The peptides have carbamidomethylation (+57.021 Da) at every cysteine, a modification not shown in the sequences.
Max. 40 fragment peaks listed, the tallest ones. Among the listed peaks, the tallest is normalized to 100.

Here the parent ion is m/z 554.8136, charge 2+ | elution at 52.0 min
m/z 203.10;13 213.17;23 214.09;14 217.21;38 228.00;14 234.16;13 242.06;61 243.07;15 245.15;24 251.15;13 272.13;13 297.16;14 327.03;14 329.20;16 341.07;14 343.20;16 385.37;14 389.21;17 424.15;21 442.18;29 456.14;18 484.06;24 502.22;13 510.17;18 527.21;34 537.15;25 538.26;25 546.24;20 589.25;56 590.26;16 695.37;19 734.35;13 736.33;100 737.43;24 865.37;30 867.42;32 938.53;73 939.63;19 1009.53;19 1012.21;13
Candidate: VAAMFSILTR [99%]
Modified residues: none; Formula: C50H85N13O13S; Theoretical neutral mass: 1107.6111 Da; Matched intensity: 44%; Bond coverage: 6 of 9; From protein: ATP-dependent protease PrkA (prkA, P39134); Position in protein: 354-363; Organism: Bacillus subtilis; Residues the ladder does not order: S6-I7, L8-R10
Peaks accounted for:
* 389.21 = y3
* 589.25 = y5
* 736.33 = y6
* 867.42 = y7
* 938.53 = y8
* 1009.53 = y9
* 242.06 = b3
* 502.22 = y4 or b5-H2O
* 590.26 = y5 iso1
* 737.43 = y6 iso1
* 939.63 = y8 iso1

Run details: The sample derives from Bacillus subtilis subsp. subtilis NCIB 3610 = ATCC 6051 = DSM 10. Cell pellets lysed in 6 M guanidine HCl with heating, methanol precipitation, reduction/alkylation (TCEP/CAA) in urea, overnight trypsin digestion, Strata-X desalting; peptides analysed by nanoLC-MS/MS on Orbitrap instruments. Enzyme used for proteolysis: trypsin. Fragmentation = HCD. Fragment masses are of low resolution, good to about 0.5 m/z.